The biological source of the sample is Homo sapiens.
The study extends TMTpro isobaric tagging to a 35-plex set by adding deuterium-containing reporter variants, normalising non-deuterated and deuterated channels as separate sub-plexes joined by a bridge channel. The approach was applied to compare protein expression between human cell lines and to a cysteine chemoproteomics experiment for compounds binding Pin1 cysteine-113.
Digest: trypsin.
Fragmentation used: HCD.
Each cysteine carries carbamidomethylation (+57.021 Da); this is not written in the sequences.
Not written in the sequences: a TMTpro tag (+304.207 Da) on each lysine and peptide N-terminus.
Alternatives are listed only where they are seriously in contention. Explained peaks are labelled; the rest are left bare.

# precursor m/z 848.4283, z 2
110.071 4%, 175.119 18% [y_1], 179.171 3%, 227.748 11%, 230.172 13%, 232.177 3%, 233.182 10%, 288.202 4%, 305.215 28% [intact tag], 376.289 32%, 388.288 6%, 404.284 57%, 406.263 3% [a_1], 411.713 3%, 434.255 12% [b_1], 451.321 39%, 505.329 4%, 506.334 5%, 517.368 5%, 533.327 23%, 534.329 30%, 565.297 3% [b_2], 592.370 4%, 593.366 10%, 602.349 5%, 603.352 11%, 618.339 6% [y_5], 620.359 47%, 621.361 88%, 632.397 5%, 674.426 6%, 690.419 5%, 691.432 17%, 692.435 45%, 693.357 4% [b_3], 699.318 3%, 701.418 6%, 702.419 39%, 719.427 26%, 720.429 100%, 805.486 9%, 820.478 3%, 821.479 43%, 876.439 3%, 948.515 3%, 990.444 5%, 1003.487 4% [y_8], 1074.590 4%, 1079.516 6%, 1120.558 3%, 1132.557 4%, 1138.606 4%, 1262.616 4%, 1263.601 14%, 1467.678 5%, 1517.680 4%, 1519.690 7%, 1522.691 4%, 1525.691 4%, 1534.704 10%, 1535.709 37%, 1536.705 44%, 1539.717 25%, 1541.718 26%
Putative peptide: EMQQQELAQMR
Probability: 0.90
Modifications: only the fixed ones
Chemical formula: C63[13C]7H119N19[15N]2O23S2
Mass error: +0.9 ppm
Matched intensity: 8%
Cleavages seen: 5 of 10
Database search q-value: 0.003
Protein: Transcription initiation factor TFIID subunit 4 (TAF4, O00268)
Organism: Homo sapiens
Observed mass: 1694.842 Da
Stretches of unproven order: Q4-E6, L7-M10